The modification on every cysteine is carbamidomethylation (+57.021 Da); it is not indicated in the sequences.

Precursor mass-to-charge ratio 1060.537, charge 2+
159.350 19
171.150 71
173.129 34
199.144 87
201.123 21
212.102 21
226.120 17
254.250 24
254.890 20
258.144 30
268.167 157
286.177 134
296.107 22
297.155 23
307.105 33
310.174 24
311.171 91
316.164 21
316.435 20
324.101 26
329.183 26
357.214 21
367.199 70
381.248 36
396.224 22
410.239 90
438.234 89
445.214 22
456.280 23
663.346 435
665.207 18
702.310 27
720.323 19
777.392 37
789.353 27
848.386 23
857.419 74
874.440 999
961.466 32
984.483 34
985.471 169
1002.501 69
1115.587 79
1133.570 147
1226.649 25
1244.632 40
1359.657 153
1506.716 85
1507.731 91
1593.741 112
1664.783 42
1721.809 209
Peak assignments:
y8	874.440
y6	663.346
y16	1721.809
y9-NH3	985.471
b3-H2O	268.167
y12	1359.657
b3	286.177
y14	1593.741
y13 iso1	1507.731
y4	438.234
b2	199.144
y13	1506.716
y10	1115.587
y8-NH3	857.419
a2	171.150
y3	367.199
y9	1002.501
y15	1664.783
y11	1244.632
y7	777.392
b4-H2O	381.248
int. SI-CO	173.129
y18++	961.466
int. SIG	258.144
int. SIGA	329.183
y2	310.174
int. PQA	297.155
b5	456.280
int. SI	201.123
int. VSIG	357.214
int. PN	212.102
int. QP	226.120
Assignment: VVSIGASFDELQPNPQAGYK
Conf.: confident, 99%
Lower-ranked matches: none in contention
Modifications: none | Explained intensity: 83% | Bond coverage: 16 of 19 | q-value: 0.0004 | Source protein: Alanine--tRNA ligase (NEMVEDRAFT_v1g189992, A7SHU9) | Protein positions: 692-711 | Observed mass: 2119.059 Da | Stretches of unproven order: P15-Q16, Y19-K20

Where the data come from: Species of origin: Nematostella vectensis. Enzymatic digestion was performed using trypsin. The experiment used Q Exactive as its mass spectrometer. Where isotope peaks gave a fragment's charge, it was converted to its singly charged m/z.